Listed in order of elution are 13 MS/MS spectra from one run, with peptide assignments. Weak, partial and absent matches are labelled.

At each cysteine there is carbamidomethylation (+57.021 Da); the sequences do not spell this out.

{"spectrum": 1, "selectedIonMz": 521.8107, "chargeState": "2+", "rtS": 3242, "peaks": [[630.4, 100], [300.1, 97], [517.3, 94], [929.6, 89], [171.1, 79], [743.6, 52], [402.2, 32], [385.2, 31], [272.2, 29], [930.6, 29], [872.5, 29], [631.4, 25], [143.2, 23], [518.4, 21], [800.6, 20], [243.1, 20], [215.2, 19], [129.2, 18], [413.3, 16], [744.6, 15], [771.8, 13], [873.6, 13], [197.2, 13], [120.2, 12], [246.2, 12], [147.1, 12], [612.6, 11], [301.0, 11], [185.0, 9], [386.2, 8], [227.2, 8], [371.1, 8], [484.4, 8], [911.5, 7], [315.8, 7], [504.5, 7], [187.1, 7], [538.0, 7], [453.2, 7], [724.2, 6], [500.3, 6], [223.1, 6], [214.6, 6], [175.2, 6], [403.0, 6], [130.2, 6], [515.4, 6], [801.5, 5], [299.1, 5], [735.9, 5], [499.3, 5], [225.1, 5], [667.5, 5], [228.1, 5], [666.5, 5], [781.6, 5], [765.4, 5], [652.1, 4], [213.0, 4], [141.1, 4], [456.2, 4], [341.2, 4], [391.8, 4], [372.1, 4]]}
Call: IGEILN[Deamidated]GVVK
Reliability: 0.95
Theoretical neutral mass: 1041.6070 Da
Precursor error: -0.2 ppm
Share of listed intensity explained: 72%
Ions assigned: y1 = 147.1 | y2 = 246.2 | y4 = 402.2 | y5 = 517.3 | y6 = 630.4 | y6^2+ = 315.8 | y7 = 743.6 | y8 = 872.5 | y9 = 929.6 | b2 = 171.1 | b3 = 300.1 | b4 = 413.3 | y5-H2O = 499.3 | y5-NH3 = 500.3 | y9-H2O = 911.5 | a2 = 143.2 | a3 = 272.2 | a4 or y4-NH3 = 385.2 | y5 isotope = 518.4 | y6 isotope = 631.4 | y7 isotope = 744.6 | y8 isotope = 873.6 | y9 isotope = 930.6

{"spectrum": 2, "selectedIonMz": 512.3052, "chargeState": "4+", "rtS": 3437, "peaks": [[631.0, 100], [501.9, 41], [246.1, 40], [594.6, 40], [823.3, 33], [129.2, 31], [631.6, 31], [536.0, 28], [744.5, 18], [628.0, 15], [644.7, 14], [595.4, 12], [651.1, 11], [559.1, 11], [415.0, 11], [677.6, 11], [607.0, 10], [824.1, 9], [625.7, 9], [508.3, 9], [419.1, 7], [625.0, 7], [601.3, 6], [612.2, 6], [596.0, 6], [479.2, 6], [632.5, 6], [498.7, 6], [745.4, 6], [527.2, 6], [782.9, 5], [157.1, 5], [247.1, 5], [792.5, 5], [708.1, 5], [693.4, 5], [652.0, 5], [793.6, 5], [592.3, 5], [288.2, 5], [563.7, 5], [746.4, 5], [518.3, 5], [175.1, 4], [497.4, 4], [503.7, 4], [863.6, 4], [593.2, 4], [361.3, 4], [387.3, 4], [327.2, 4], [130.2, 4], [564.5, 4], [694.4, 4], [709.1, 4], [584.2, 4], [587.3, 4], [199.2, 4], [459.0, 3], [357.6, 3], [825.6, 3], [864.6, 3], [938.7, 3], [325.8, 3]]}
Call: [Carbamyl]-IGLRPIVAINKVDRPDAR
Reliability: 0.85
Theoretical neutral mass: 2045.1858 Da
Precursor error: +2.9 ppm
Share of listed intensity explained: 38%
Ions assigned: y1 = 175.1 | y2 = 246.1 | y3 = 361.3 | y7^2+ = 415.0 | y9^2+ = 536.0 | y11^2+ = 628.0 | y12^2+ = 677.6 | y17^3+ = 631.0 | b3 = 327.2 | b6 = 693.4 | b7 = 792.5 | b8 = 863.6 | a1 = 129.2

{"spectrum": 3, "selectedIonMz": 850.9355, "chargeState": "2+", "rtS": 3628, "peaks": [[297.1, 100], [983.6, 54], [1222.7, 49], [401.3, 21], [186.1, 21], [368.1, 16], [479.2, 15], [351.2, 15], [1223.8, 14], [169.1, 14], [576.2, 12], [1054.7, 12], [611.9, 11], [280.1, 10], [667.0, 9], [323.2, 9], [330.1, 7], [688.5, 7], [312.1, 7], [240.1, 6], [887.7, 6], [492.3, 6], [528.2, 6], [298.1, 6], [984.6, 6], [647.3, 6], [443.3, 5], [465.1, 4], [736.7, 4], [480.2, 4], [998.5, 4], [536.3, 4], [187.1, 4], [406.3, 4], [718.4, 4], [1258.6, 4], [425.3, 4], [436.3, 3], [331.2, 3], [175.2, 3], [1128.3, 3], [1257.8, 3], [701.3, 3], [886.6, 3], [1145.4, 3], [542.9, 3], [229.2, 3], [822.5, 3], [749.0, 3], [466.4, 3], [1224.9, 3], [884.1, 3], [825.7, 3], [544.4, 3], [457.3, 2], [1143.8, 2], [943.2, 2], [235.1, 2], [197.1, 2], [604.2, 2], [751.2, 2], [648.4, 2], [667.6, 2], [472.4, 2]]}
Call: [Carbamyl]-RAHAVFEEAAGTRSR
Reliability: 0.25
Ions assigned: y1 = 175.2 | y5 = 576.2 | y6 = 647.3 | y7 = 718.4 | y11 = 1222.7 | y11^2+ = 611.9 | b4 = 479.2 | b8 = 983.6 | b9 = 1054.7 | y3-NH3 = 401.3 | b4 isotope = 480.2 | y6 isotope = 648.4 | b8 isotope = 984.6 | y11 isotope = 1223.8

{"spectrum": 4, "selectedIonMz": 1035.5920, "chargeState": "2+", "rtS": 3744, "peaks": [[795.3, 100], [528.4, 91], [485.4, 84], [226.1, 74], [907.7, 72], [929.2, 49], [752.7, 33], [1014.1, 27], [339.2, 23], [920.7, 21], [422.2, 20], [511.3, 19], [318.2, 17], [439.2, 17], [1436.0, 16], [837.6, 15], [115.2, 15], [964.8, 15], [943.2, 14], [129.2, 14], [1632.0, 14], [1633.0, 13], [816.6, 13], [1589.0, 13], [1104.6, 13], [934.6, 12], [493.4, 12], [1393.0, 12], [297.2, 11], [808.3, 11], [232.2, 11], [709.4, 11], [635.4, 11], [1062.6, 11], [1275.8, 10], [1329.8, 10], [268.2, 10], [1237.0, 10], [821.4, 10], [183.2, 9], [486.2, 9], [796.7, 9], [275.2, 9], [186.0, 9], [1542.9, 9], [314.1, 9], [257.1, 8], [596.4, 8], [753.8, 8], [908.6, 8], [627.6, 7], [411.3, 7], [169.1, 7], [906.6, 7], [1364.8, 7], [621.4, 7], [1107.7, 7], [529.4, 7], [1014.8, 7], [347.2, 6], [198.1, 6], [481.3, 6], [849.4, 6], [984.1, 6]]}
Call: AAAPQPVAQEALQPAVPIK[Carbamyl]K
Reliability: 0.55
Also possible: AAAPQPVAQEALQPAVPIKK[Carbamyl] - 0.05
Ions assigned, taking the likeliest candidate: y2 = 318.2 | y4 = 528.4 | y5 = 627.6 | y10 = 1107.7 | y12 = 1364.8 | y13 = 1436.0 | y15 = 1632.0 | y15^2+ = 816.6 | y17^2+ = 929.2 | y18^2+ = 964.8 | b5 = 439.2 | b7 = 635.4 | b13 = 1275.8 | b16 = 1542.9 | y1-H2O = 129.2 | y4-NH3 = 511.3 | y8-NH3 = 906.6 | b5-NH3 = 422.2 | a2 = 115.2 | a3 = 186.0 | a5 = 411.3 | y4 isotope = 529.4 | y15 isotope = 1633.0

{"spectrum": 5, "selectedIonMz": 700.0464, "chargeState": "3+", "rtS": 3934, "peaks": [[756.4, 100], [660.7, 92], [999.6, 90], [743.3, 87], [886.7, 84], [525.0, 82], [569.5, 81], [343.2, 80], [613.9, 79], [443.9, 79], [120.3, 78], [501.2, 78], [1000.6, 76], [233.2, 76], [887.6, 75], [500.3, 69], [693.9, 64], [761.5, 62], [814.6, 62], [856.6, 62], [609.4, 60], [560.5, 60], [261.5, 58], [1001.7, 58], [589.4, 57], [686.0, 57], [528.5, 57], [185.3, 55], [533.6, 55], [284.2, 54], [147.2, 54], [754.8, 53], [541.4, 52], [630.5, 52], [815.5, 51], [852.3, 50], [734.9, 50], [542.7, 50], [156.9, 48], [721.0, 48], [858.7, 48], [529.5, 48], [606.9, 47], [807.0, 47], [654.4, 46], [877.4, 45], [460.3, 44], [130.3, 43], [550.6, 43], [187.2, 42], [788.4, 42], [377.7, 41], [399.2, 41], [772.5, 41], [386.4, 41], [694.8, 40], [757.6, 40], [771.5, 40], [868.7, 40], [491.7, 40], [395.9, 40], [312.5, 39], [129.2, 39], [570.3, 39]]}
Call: [Carbamyl]-TSDLKPAMLVLDQDGKPVK
Reliability: 0.80
Ions assigned: y1 = 147.2 | y3 = 343.2 | y5 = 528.5 | y7 = 771.5 | y8 = 886.7 | y9 = 999.6 | y9^2+ = 500.3 | b4 = 460.3 | b10^2+ = 550.6 | b15^2+ = 814.6 | b7 or y14^2+ = 756.4

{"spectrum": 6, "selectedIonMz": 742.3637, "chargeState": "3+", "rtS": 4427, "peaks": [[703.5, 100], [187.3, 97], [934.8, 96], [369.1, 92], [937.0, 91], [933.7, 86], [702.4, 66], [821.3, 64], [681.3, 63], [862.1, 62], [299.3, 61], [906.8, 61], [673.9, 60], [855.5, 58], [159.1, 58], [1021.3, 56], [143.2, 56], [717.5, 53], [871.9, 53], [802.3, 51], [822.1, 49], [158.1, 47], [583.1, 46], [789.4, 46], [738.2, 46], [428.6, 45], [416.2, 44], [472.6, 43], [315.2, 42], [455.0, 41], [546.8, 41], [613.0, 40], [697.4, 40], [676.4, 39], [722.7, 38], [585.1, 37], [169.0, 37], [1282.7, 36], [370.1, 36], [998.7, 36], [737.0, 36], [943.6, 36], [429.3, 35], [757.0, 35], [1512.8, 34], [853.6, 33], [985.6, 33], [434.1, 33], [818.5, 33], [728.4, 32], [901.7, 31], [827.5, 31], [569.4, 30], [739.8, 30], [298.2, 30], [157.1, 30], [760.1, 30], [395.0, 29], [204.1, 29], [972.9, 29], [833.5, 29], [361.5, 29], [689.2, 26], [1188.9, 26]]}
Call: [Carbamyl]-WQNIKPQVDEIEFADGHR
Reliability: 0.35
Also possible: WQNIK[Carbamyl]PQVDEIEFADGHR - 0.15
Ions assigned, taking the likeliest candidate: y3 = 369.1 | y6 = 702.4 | y13 = 1512.8 | y13^2+ = 757.0 | y14^2+ = 821.3 | y16^2+ = 934.8 | y17^2+ = 998.7 | b14^2+ = 871.9 | b11-H2O^2+ = 689.2 | immonium W = 159.1

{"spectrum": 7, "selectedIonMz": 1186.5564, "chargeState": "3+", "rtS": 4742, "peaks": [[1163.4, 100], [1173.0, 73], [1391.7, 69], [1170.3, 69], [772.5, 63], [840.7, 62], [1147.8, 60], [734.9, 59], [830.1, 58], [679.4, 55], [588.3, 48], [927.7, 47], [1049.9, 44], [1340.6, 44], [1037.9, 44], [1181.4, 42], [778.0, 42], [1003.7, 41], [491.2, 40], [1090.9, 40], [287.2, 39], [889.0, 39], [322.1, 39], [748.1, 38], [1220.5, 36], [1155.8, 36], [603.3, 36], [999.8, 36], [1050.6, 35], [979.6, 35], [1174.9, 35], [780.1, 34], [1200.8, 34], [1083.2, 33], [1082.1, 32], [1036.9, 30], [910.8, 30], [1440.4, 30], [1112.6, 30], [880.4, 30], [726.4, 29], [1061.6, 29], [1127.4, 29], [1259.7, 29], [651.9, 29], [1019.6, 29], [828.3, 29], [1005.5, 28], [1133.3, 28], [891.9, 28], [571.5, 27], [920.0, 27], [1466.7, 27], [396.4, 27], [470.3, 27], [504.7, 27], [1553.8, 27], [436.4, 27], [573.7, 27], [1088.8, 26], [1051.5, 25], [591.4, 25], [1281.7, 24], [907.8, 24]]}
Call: not identified

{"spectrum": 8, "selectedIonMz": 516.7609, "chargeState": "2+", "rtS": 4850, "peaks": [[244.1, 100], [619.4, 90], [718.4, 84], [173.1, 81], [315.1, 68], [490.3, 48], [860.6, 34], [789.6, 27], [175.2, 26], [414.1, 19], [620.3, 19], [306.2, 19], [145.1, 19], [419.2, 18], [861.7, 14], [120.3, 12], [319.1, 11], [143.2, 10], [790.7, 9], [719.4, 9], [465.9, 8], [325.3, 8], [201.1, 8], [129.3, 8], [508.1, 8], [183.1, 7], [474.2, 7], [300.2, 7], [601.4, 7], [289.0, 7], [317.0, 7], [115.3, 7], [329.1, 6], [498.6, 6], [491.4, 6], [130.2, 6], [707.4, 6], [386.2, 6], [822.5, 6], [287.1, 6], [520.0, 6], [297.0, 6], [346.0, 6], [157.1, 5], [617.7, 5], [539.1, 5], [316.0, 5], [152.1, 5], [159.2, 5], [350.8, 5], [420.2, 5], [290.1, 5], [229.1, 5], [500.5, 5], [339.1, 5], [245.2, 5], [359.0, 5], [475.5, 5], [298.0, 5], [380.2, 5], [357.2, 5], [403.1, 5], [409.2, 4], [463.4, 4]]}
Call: [Carbamyl]-EAAVEALMR
Reliability: 0.90
Theoretical neutral mass: 1031.5070 Da
Precursor error: +0.3 ppm
Share of listed intensity explained: 73%
Ions assigned: y1 = 175.2 | y2 = 306.2 | y3 = 419.2 | y4 = 490.3 | y5 = 619.4 | y6 = 718.4 | y7 = 789.6 | y8 = 860.6 | b1 = 173.1 | b2 = 244.1 | b3 = 315.1 | b4 = 414.1 | y1-H2O = 157.1 | y5-H2O = 601.4 | a1 = 145.1 | y3 isotope = 420.2 | y4 isotope = 491.4 | y5 isotope = 620.3 | y6 isotope = 719.4 | y7 isotope = 790.7 | y8 isotope = 861.7

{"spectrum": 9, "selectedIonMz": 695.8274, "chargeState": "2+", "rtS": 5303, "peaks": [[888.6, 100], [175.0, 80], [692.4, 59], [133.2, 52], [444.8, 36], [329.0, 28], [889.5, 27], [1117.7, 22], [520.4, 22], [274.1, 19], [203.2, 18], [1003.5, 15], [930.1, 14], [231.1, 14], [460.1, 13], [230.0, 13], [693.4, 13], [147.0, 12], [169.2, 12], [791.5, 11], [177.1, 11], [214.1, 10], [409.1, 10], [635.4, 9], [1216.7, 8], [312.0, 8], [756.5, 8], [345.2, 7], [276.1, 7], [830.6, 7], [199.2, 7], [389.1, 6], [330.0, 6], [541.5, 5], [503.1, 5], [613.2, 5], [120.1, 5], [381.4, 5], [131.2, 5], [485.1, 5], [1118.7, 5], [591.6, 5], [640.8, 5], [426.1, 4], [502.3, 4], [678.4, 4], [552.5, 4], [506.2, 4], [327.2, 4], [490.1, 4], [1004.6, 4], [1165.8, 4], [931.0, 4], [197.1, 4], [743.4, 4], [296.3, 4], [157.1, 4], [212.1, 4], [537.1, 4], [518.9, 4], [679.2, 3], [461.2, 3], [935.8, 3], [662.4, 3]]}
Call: [Carbamyl]-MVNDPVGDMLTR
Reliability: 0.80
Ions assigned: y2 = 276.1 | y4 = 520.4 | y5 = 635.4 | y6 = 692.4 | y7 = 791.5 | y8 = 888.6 | y8^2+ = 444.8 | y9 = 1003.5 | y10 = 1117.7 | y11 = 1216.7 | b2 = 274.1 | b7 = 756.5 | y1-H2O = 157.1 | a1 = 147.0 | b1 or y1 = 175.0 | y6 isotope = 693.4 | y8 isotope = 889.5 | y9 isotope = 1004.6 | y10 isotope = 1118.7

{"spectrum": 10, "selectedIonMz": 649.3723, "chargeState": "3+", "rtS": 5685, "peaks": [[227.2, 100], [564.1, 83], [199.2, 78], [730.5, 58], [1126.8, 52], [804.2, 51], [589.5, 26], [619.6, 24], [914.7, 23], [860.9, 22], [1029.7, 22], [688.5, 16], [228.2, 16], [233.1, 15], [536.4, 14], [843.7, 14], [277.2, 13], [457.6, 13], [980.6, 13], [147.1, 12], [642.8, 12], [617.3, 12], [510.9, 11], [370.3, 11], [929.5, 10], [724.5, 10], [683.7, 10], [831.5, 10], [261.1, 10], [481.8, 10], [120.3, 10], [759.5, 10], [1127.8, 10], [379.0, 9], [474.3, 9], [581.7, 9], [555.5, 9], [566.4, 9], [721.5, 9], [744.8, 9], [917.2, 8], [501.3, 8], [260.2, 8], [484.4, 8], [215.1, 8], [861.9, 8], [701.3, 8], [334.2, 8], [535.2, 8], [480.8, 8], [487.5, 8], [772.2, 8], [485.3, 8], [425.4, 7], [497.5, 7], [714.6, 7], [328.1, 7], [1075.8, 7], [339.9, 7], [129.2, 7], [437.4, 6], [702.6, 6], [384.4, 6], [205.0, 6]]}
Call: ILLFGFEPN[Deamidated]GLKDQLLK
Reliability: 0.98
Theoretical neutral mass: 1945.0925 Da
Precursor error: +1.3 ppm
Share of listed intensity explained: 61%
Ions assigned: y1 = 147.1 | y2 = 260.2 | y4 = 501.3 | y6 = 744.8 | y8 = 914.7 | y9 = 1029.7 | y10 = 1126.8 | y10^2+ = 564.1 | y13^2+ = 730.5 | y14^2+ = 804.2 | y15^2+ = 860.9 | y16^2+ = 917.2 | b2 = 227.2 | b4 = 487.5 | y1-H2O = 129.2 | y4-NH3 = 484.4 | y11-H2O^2+ = 619.6 | y13-H2O^2+ = 721.5 | b13-H2O^2+ = 714.6 | a2 = 199.2 | b10-H2O^2+ or y14^3+ = 536.4 | immonium F = 120.3 | y10 isotope = 1127.8

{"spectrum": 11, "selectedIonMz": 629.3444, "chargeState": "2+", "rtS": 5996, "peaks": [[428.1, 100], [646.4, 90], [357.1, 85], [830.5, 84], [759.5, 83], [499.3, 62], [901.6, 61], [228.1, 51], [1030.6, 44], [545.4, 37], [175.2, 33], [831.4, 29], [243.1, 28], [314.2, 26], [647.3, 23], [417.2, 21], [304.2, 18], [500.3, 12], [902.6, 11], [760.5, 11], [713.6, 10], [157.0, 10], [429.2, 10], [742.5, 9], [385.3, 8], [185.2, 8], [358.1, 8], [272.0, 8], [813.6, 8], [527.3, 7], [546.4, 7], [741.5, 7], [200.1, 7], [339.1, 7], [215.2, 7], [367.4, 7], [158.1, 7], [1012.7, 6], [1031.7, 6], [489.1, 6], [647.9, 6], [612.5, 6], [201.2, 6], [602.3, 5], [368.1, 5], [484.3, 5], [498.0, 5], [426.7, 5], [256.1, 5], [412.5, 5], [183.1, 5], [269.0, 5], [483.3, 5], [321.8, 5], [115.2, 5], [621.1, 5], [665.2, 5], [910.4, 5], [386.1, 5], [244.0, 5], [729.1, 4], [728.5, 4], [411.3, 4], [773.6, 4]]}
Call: [Carbamyl]-AIEAALTQIER
Reliability: 0.90
Theoretical neutral mass: 1256.6725 Da
Precursor error: +1.4 ppm
Share of listed intensity explained: 79%
Ions assigned: y1 = 175.2 | y2 = 304.2 | y3 = 417.2 | y4 = 545.4 | y5 = 646.4 | y6 = 759.5 | y7 = 830.5 | y8 = 901.6 | y9 = 1030.6 | b1 = 115.2 | b2 = 228.1 | b3 = 357.1 | b4 = 428.1 | b5 = 499.3 | b6 = 612.5 | b7 = 713.6 | y4-H2O = 527.3 | y6-H2O = 741.5 | y6-NH3 = 742.5 | y9-H2O = 1012.7 | b3 isotope = 358.1 | b4 isotope = 429.2 | b5 isotope = 500.3 | y4 isotope = 546.4 | y5 isotope = 647.3 | y6 isotope = 760.5 | y7 isotope = 831.4 | y8 isotope = 902.6 | y9 isotope = 1031.7

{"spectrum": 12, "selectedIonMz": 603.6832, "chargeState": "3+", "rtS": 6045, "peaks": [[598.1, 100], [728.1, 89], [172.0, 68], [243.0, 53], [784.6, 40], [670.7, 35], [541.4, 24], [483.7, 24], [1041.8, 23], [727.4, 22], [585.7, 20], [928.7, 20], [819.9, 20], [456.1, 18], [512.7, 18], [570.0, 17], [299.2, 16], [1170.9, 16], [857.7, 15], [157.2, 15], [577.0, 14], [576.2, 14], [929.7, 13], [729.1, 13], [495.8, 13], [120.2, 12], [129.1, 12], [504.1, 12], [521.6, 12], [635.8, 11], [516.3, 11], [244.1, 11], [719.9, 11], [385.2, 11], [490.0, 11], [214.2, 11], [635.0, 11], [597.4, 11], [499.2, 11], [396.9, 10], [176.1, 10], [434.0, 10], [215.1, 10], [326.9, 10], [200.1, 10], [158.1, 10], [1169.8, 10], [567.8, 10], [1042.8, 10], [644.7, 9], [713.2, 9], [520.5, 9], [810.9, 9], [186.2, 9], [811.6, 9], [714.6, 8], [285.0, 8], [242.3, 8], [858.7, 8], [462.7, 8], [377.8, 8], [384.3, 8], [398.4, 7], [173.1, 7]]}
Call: [Carbamyl]-GAALNAVQIAEVLVNRK
Reliability: 0.85
Theoretical neutral mass: 1808.0268 Da
Precursor error: +0.5 ppm
Share of listed intensity explained: 43%
Ions assigned: y4 = 516.3 | y7 = 857.7 | y8 = 928.7 | y9 = 1041.8 | y9^2+ = 521.6 | y10 = 1169.8 | y10^2+ = 585.7 | y11^2+ = 635.0 | y12^2+ = 670.7 | y13^2+ = 727.4 | y15^2+ = 819.9 | b2 = 172.0 | b3 = 243.0 | b6 or b11^2+ = 541.4 | precursor-H2O^3+ = 598.1 | y7 isotope = 858.7 | y8 isotope = 929.7 | y9 isotope = 1042.8

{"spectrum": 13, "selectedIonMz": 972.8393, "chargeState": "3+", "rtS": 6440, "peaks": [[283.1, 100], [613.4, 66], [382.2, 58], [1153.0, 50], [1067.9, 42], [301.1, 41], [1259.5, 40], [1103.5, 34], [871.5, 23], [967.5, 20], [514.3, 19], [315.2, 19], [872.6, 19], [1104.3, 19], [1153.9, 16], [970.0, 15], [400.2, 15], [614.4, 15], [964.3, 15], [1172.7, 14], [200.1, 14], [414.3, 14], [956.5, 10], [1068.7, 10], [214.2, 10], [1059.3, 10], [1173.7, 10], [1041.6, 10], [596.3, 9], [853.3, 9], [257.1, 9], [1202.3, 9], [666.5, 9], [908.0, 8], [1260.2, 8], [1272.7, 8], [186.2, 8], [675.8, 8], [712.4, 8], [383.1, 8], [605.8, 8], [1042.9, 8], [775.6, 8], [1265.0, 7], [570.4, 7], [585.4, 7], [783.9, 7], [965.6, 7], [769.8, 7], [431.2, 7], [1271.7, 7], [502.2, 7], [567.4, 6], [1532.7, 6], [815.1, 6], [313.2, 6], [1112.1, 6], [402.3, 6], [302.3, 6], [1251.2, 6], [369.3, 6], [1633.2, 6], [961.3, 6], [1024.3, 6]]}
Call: [Carbamyl]-GVTVNVVAPGYIATEMVMAVPEDIRNK
Reliability: 0.40
Ions assigned: y7 = 871.5 | y9 = 1041.6 | y10 = 1172.7 | y11 = 1271.7 | y19^2+ = 1067.9 | y20^2+ = 1103.5 | y21^2+ = 1153.0 | y22^2+ = 1202.3 | y23^2+ = 1259.5 | b2 = 200.1 | b3 = 301.1 | b4 = 400.2 | b5 = 514.3 | b6 = 613.4 | b7 = 712.4 | b3-H2O = 283.1 | b4-H2O = 382.2 | b6-NH3 = 596.3 | a6 = 585.4 | b4-H2O isotope = 383.1 | b6 isotope = 614.4 | y10 isotope = 1173.7

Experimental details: The sample is from Methylorubrum extorquens PA1. Recorded for this sample: strain: PA1; material: bacterial cells. Enzyme: trypsin. The peptide ions were fragmented by HCD; the mass spectrometer was Orbitrap Fusion. Fragment tolerance: 0.5 m/z.